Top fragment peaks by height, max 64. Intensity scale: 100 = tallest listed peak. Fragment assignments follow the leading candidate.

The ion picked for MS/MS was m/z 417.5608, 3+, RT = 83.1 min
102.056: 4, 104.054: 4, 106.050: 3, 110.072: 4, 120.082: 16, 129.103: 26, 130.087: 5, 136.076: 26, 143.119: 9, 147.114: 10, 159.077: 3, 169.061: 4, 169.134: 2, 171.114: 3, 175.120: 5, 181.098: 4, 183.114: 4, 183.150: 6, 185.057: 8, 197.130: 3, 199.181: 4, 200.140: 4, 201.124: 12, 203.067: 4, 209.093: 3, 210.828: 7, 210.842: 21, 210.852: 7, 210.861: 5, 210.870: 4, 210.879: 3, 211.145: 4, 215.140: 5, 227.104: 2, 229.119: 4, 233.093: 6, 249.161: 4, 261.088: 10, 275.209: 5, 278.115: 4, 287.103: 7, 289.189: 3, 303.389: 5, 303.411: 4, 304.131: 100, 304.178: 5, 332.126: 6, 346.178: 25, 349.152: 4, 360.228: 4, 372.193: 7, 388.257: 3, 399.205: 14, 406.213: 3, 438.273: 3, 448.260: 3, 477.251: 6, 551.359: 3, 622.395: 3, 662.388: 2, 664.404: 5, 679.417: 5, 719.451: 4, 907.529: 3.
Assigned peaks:
| m/z | ion |
|---|---|
| 147.11 | y1 |
| 275.21 | y2 |
| 438.27 | y3 |
| 551.36 | y4 |
| 679.42 | y5 |
| 907.53 | y7 |
| 129.10 | y1-H2O |
| 130.09 | y1-NH3 |
| 662.39 | y5-NH3 |
| 203.07 | a2 |
| 136.08 | Y immonium |
Suggested sequence: DDIDIQIYKK
P(correct): 90%
Runners-up: nothing close
Formula: C56H91N13O19; Calculated monoisotopic mass: 1249.6554 Da; Error: +4.1 ppm; Intensity explained: 19%; Organism: Drosophila melanogaster; Residues the ladder does not order: D1-I3, D4-I5

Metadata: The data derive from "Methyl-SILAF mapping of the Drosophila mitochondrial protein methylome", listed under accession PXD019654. Sample origin: Drosophila melanogaster. Digestion of the proteins employed trypsin. Tandem mass spectra were obtained by HCD.